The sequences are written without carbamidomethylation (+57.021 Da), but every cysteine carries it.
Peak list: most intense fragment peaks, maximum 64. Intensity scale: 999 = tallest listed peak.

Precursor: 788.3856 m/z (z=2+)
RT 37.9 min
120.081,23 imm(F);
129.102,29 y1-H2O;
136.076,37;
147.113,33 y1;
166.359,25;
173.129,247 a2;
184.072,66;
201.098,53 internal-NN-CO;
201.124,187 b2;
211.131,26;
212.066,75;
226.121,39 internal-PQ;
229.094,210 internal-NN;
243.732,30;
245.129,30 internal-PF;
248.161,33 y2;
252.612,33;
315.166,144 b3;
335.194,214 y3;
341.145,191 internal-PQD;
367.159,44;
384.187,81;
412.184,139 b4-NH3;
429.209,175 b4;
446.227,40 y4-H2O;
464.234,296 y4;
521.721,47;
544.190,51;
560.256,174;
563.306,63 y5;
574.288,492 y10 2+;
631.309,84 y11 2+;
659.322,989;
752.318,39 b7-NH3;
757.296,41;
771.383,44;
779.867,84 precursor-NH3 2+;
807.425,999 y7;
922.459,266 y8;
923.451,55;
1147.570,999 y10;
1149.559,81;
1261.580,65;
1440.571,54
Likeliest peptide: SLNNPQDPFVESTK
ID confidence: 0.99
Chemical formula: C68H106N18O25 | Error: -0.6 ppm | Explained intensity: 72% | Backbone bonds with an ion: 10 of 13 | Protein's organism: Homo sapiens

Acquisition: The sample is from Homo sapiens. The spectra were recorded with HCD fragmentation.